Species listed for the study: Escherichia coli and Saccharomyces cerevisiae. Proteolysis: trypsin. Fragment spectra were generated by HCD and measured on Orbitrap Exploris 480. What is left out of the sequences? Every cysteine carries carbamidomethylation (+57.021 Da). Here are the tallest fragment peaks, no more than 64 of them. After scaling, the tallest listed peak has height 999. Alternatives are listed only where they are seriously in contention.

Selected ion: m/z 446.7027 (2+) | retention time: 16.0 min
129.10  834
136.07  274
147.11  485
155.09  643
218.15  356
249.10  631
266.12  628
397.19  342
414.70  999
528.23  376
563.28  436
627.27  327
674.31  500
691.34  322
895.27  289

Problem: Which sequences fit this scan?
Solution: HQFDM(ox)AK
Est. probability: 0.99
Alternative assignments: -

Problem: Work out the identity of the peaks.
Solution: 414.70 p-CH4SO(2+); 129.10 y1-H2O; 249.10 b2-NH3; 266.12 b2; 147.11 y1; 563.28 y5-CH4SO; 528.23 b4; 218.15 y2; 691.34 y6-CH4SO